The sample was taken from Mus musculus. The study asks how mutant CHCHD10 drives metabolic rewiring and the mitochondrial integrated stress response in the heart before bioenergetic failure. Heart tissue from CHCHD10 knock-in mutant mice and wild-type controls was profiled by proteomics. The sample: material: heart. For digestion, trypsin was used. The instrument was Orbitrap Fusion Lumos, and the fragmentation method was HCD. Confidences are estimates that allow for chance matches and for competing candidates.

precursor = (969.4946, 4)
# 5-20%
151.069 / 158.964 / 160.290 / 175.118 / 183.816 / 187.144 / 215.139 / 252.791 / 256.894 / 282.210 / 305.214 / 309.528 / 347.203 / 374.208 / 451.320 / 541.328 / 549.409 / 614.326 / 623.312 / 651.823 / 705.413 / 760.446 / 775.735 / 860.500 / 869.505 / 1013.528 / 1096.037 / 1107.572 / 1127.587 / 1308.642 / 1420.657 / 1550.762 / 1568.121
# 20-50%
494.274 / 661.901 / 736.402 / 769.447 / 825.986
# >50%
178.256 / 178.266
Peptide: [+304.2071]-K[+304.2071]SQELQSQLSQC[+57.0215]NNALENSEELLEFATR
Confidence: 90%
Chemical formula: C151[13C]14H270N42[15N]4O58S | Protein match: FSD1-like protein (Fsd1l, Q8BYN5) | Species: Mus musculus | Measured neutral mass: 3873.949 Da | Residues the ladder does not order: K1-E4, L5-Q6, Q11-C12, L16-E17, N18-S19, E20-L22, A26-T27
Assigned peaks:
175.118	y1
305.214	whole tag
347.203	y3
494.274	y4
541.328	b4^2
623.312	y5
661.901	b6^2
705.413	b7^2
736.402	y6
760.446	b8-H2O^2
769.447	b8^2
825.986	b9^2
860.500	b10-H2O^2
869.505	b10^2
1013.528	b12^2
1107.572	y9
1127.587	b14^2
1308.642	y11
1420.657	y12-NH3
1550.762	y13